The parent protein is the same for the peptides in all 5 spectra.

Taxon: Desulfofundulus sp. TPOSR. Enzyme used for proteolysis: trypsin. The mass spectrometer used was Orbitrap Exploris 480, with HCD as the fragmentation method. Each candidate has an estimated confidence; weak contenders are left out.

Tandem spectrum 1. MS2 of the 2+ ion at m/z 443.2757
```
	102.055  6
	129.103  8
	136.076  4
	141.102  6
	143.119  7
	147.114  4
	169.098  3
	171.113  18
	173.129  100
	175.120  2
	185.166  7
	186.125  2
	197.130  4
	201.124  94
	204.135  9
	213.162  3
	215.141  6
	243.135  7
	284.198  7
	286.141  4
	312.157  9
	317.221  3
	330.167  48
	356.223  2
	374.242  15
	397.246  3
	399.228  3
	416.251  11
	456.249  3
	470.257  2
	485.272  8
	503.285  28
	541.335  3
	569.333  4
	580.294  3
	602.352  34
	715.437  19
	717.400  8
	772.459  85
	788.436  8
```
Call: IGLVEGLGK
Est. probability: 0.99
Labelled peaks: y8+ = 772.459, y6+ = 602.352, y5+ = 503.285, y7+ = 715.437, b2+ = 171.113, y4+ = 374.242, y2+ = 204.135, y5-H2O+ = 485.272, y1-H2O+ = 129.103, b3+ = 284.198, a2+ = 143.119, int(LV-CO) = 185.166, E immonium = 102.055, y1+ = 147.114, int(VEG) = 286.141, b6+ = 569.333, a6+ = 541.335, y3+ = 317.221, int(LV) = 213.162, int(GLVE) = 399.228, y2-H2O+ = 186.125

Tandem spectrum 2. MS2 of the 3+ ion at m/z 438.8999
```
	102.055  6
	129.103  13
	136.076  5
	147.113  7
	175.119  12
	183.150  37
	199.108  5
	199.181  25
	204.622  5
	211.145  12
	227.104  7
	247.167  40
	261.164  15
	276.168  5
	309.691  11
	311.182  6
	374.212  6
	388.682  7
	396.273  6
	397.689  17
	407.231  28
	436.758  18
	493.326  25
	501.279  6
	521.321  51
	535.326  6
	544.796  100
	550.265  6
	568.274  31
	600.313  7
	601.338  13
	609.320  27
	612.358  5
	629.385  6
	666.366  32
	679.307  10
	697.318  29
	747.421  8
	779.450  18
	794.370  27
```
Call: PGRPIPEEYTR
Est. probability: 0.99
Labelled peaks: b5+ = 521.321, int(PI-CO) = 183.150, y4+ = 568.274, y5+ = 697.318, y6+ = 794.370, y10++ = 609.320, a5+ = 493.326, y6++ = 397.689, b5++ = 261.164, int(PI) = 211.145, y1+ = 175.119, b6++ = 309.691, y5-H2O+ = 679.307, b7+ = 747.421, y10-H2O++ = 600.313, int(PE) = 227.104, y6-H2O++ = 388.682, b7++ = 374.212, b3+ = 311.182, y4-H2O+ = 550.265, E immonium = 102.055, Y immonium = 136.076, y2+ = 276.168, int(PE-CO) = 199.108, b4++ = 204.622

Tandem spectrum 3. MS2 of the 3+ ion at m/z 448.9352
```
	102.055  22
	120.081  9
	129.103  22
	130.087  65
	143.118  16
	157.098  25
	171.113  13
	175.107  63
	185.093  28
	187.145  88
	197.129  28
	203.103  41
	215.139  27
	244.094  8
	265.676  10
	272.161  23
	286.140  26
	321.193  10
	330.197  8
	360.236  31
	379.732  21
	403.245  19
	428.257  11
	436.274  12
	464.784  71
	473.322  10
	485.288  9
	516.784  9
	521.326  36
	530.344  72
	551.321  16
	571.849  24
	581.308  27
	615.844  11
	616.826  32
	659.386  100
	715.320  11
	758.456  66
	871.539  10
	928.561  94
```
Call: TTTIGLVEGLGKR
Est. probability: 0.99
Labelled peaks: y6+ = 659.386, y9+ = 928.561, int(TI-CO) = 187.145, y5+ = 530.344, y9++ = 464.784, y7+ = 758.456, a2+ = 175.107, b2+ = 203.103, y10++ = 521.326, y3+ = 360.236, int(TI-H2O) = 197.129, b2-H2O+ = 185.093, int(TI) = 215.139, b3-H2O+ = 286.140, y11++ = 571.849, int(TIG) = 272.161, E immonium = 102.055, y7++ = 379.732, int(IG-CO) = 143.118, int(IG) = 171.113, y8++ = 436.274, y8+ = 871.539, y6-H2O++ = 321.193, y4+ = 473.322, y5++ = 265.676, y6++ = 330.197

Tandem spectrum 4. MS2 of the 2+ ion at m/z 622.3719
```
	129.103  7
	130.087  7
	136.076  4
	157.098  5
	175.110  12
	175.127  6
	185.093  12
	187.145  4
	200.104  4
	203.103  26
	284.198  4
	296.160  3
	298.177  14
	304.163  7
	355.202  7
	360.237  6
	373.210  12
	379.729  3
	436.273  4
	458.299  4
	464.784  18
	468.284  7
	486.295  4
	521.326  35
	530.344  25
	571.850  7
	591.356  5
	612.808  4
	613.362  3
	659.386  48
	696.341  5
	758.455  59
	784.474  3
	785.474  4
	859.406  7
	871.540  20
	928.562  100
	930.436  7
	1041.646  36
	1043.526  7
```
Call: TTIGLVEGLGKR
Est. probability: 0.99
Labelled peaks: y9+ = 928.562, y7+ = 758.455, y6+ = 659.386, y10+ = 1041.646, y10++ = 521.326, b2+ = 203.103, y5+ = 530.344, y8+ = 871.540, y9++ = 464.784, b3-H2O+ = 298.177, b4+ = 373.210, b2-H2O+ = 185.093, a2+ = 175.110, b4-H2O+ = 355.202, b5-H2O+ = 468.284, y11++ = 571.850, y3+ = 360.237, int(IGL) = 284.198, a5+ = 458.299, b5+ = 486.295, y8++ = 436.273, y7++ = 379.729

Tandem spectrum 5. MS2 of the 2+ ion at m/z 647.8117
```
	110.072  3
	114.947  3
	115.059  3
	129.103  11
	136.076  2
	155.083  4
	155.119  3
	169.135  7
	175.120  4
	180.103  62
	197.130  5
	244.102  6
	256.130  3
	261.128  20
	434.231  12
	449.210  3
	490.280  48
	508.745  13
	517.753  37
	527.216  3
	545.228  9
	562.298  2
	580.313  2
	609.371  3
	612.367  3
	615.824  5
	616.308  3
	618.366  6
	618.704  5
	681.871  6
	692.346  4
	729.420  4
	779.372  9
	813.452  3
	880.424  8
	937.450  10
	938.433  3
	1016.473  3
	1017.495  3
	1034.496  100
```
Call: LM(ox)PGTSSDPAFR
Est. probability: 0.99
Labelled peaks: y10+ = 1034.496, y4+ = 490.280, y10++ = 517.753, b2+ = 261.128, y10-H2O++ = 508.745, y9+ = 937.450, y7+ = 779.372, int(PGTSSD) = 545.228, y8+ = 880.424, b2-CH4SO+ = 197.130, int(PG) = 155.083, y6+ = 692.346, y1+ = 175.120, y10-H2O+ = 1016.473, int(PGT) = 256.130

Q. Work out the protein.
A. Formate--tetrahydrofolate ligase (fhs, A0A1M6DXT7, Desulfofundulus thermosubterraneus).

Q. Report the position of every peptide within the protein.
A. TTTIGLVEGLGKR (81-93), TTIGLVEGLGKR (82-93), IGLVEGLGK (84-92), PGRPIPEEYTR (366-376), LMPGTSSDPAFR (560-571).

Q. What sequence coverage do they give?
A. Of the 586 residues in the protein, the peptides cover 36, or 6%.